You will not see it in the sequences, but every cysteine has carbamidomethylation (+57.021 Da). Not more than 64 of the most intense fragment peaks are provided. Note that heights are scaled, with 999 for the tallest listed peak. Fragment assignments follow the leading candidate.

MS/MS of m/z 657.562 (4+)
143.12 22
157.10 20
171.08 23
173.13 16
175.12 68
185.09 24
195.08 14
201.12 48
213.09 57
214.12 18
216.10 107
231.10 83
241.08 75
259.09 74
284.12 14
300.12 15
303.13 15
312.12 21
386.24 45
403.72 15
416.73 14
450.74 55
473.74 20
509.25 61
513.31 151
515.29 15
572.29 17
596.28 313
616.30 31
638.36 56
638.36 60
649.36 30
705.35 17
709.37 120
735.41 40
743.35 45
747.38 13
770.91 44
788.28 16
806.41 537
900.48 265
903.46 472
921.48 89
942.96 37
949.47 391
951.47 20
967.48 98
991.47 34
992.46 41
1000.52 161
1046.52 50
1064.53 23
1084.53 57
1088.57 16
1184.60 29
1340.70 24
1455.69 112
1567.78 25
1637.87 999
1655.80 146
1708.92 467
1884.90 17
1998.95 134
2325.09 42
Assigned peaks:
175.12 → y1
513.31 → y4
1000.52 → y8
616.30 → y11++
1455.69 → y13
1655.80 → y15
1884.90 → y17
942.96 → y17++
743.35 → y20+++
216.10 → b2
303.13 → b3
991.47 → y18-H2O++
Proposed peptides:
  TNSPDLDTQSLSHSSGTDRDPLQR: probable
Modifications: none | Calculated monoisotopic mass: 2626.2219 Da | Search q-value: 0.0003 | Observed mass: 2626.219 Da | Order not shown by the fragments: T1-N2, D5-D7, T8-Q9, S10-L11, S12-H13, S14-G16, T17-D20, P21-Q23

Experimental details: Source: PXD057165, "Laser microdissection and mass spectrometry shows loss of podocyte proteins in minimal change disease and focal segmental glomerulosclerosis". The sample material stems from Homo sapiens. Enzymatic digestion was performed using trypsin. Mass spectrometer: Q Exactive.